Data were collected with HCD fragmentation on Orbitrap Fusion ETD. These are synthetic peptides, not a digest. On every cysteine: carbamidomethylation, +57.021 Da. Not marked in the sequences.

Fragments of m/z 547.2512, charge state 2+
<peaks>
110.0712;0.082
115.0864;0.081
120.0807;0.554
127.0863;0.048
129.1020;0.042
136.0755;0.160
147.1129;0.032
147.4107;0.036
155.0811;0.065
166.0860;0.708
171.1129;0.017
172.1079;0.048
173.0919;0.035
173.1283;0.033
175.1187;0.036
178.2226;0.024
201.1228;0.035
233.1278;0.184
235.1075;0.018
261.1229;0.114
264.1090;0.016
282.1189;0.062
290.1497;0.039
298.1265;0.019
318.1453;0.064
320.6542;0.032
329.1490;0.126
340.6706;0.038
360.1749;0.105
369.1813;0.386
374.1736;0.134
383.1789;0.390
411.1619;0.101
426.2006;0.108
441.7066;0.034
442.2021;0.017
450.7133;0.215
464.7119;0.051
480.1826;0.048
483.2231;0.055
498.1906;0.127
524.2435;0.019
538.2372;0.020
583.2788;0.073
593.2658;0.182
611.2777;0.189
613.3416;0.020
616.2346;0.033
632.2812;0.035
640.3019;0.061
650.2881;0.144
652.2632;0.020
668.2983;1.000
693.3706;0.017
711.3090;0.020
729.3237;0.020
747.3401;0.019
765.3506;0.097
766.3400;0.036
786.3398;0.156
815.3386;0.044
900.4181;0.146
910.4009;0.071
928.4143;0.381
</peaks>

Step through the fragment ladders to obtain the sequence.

With m/z 547.2512 and charge 2+, the precursor has a neutral mass of 1092.488 Da.

For the y series, read from the C-terminus and start from water plus a proton (19.018):
y1 166.0860: +147.0682 = F
y2 329.1490: +163.0630 = Y
y3 426.2006: +97.0516 = P
y4 483.2231: +57.0225 = G
How far from the last y ion to MH+? 610.27 = a gap, not read here

The b-ion series, read from the N-terminus, with a start of 1.007 (one proton):
b? 282.1189: +281.1116 = a gap, not read here
b? 411.1619: +129.0430 = E
b? 498.1906: +87.0287 = S
b? 611.2777: +113.0871 = L/I
b? 668.2983: +57.0206 = G
b? 765.3506: +97.0523 = P
b? 928.4143: +163.0637 = Y
Going from the last b ion to the whole peptide (MH+ minus water): 147.07 = F

Reading, N- to C-terminus: [281.1116]ESLGPYF (unresolved stretches are given as masses). Any L could be I.

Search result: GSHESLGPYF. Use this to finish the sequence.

GSH accounts for the 281.1116 gap (calc. 281.112).
Whole peptide: calculated 1092.488 Da, measured 1092.488.

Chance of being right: 0.99
Fragment ions: 668.30 [b7], 166.09 [y1], 120.08 [imm. F], 383.18 [b8(2+)], 928.41 [b9], 611.28 [b6], 233.13 [int(PY-CO)], 593.27 [b6-H2O], 136.08 [imm. Y], 900.42 [a9], 650.29 [b7-H2O], 374.17 [b8-H2O(2+)], 498.19 [b5], 329.15 [y2], 261.12 [int(PY)], 426.20 [y3], 411.16 [b4], 765.35 [b8], 110.07 [imm. H], 583.28 [a6], 910.40 [b9-H2O], 155.08 [int(GP)], 318.15 [int(GPY)], 282.12 [b3], 640.30 [a7], 483.22 [y4], 464.71 [b9(2+)], 480.18 [b5-H2O], 127.09 [int(GP-CO)], 201.12 [int(SL)], 173.13 [int(SL-CO)], 747.34 [b8-H2O], 171.11 [int(LG)], 264.11 [b3-H2O]